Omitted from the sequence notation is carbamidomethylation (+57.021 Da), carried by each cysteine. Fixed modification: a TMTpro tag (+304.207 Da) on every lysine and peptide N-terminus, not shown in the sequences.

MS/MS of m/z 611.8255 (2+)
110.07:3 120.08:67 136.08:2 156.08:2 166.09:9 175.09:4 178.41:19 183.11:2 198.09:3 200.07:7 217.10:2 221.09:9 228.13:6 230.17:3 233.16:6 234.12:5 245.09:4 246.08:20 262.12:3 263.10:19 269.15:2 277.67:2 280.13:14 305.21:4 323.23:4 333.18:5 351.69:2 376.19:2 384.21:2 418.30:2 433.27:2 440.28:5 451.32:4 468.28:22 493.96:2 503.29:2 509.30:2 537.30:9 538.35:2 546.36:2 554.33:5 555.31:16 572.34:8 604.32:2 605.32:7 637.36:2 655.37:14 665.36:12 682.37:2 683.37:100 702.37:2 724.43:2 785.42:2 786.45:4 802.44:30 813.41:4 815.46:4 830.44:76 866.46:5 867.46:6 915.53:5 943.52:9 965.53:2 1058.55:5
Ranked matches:
1. YSQFINF (99%)
Modified residues: only the fixed ones | Molecular formula: C53[13C]7H84N10[15N]2O15 | Precursor mass error: +0.8 ppm | Explained intensity: 70% | Bonds covered: 6 of 6 | Source protein: Endoplasmin (HSP90B1, P14625) | Position in protein: 271-277 | Residues whose order the peaks leave open: none
Peak annotations:
| m/z | ion |
|---|---|
| 120.08 | Imm-F |
| 136.08 | Imm-Y |
| 166.09 | y1 |
| 228.13 | internal IN |
| 262.12 | y2-H2O |
| 263.10 | y2-NH3 |
| 280.13 | y2 |
| 305.21 | cleaved tag |
| 376.19 | y3-NH3 |
| 440.28 | a1 |
| 468.28 | b1 |
| 537.30 | b2-H2O |
| 555.31 | b2 |
| 655.37 | a3 |
| 665.36 | b3-H2O |
| 683.37 | b3 |
| 802.44 | a4 |
| 813.41 | b4-NH3 |
| 830.44 | b4 |
| 915.53 | a5 |
| 943.52 | b5 |

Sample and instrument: The sample is from Homo sapiens. Sample details: strain: HCT116; material: cell lysate; extract: soluble fraction after 48-58 °C heat gradient; multiplexed treatments: water control, O-acetyl-ADP-ribose, ADP-ribose, nicotinamide, NAD, AMP (1 mM each). Digestion was done with trypsin. The spectra come from Orbitrap Fusion Lumos, and fragmentation was by HCD.